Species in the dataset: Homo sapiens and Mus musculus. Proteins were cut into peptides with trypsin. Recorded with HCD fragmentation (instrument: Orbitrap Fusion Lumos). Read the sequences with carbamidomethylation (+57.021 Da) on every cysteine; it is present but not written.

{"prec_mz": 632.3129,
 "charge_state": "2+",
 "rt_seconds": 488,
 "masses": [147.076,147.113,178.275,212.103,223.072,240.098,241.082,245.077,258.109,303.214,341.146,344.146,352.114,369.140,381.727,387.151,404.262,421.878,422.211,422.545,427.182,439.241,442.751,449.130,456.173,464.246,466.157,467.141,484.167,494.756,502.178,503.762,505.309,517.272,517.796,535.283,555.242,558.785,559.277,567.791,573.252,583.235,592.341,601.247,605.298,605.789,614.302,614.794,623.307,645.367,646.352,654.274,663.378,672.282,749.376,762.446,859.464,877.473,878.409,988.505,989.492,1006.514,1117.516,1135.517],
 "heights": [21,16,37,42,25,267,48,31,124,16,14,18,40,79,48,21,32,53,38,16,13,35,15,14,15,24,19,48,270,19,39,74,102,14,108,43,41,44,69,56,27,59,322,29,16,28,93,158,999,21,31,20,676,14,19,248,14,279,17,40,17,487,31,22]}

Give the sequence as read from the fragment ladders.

Precursor m/z 632.3129 at 2+ works out to 1262.611 Da neutral mass.

Series: y; read from: C-terminus; start: water plus a proton (19.018):
y1 147.113: +128.095 = K
y2 303.214: +156.101 = R
y3 404.262: +101.048 = T
y4 505.309: +101.047 = T
y5 592.341: +87.032 = S
y6 663.378: +71.037 = A
y7 762.446: +99.068 = V
y8 877.473: +115.027 = D
y9 1006.514: +129.041 = E
What remains between the final y ion and the whole peptide (MH+)? 257.10 = a gap that fits A + W, or E + Q (order open)

Take a proton (1.007) as the start and read the b series from the N-terminus:
b2 258.109: +257.102 = a gap that fits A + W, or C(+57.02) + P, or E + Q (order open)
b3 387.151: +129.042 = E
b4 502.178: +115.027 = D
b5 601.247: +99.069 = V
b6 672.282: +71.035 = A
b(n) 1117.516: +445.234 = a gap of unknown composition
Last b -> MH+ - H2O (whole peptide): 128.09 = K

These singly charged ions give only part of the sequence: {257.102}EDVASTTRK.

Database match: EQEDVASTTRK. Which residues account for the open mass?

EQ accounts for the 257.102 gap (calc. 257.101).
Total: 1262.610 Da calculated, 1262.611 Da from the precursor.

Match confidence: 0.99
What each peak is:
- y1, 147.113
- b2-H2O, 240.098
- b2-NH3, 241.082
- internal ED, 245.077
- b2, 258.109
- y2, 303.214
- internal EDV, 344.146
- b3-H2O, 369.140
- y7^2+, 381.727
- b3, 387.151
- y3, 404.262
- y8^2+, 439.241
- b4-H2O, 484.167
- y9-H2O^2+, 494.756
- b4, 502.178
- y9^2+, 503.762
- y4, 505.309
- y10-H2O^2+, 558.785
- y10-NH3^2+, 559.277
- y10^2+, 567.791
- a5, 573.252
- b5-H2O, 583.235
- y5, 592.341
- b5, 601.247
- precursor-H2O^2+, 623.307
- y6-H2O, 645.367
- y6-NH3, 646.352
- b6-H2O, 654.274
- y6, 663.378
- b6, 672.282
- y7, 762.446
- y8-H2O, 859.464
- y8, 877.473
- y9-H2O, 988.505
- y9-NH3, 989.492
- y9, 1006.514
- b10, 1117.516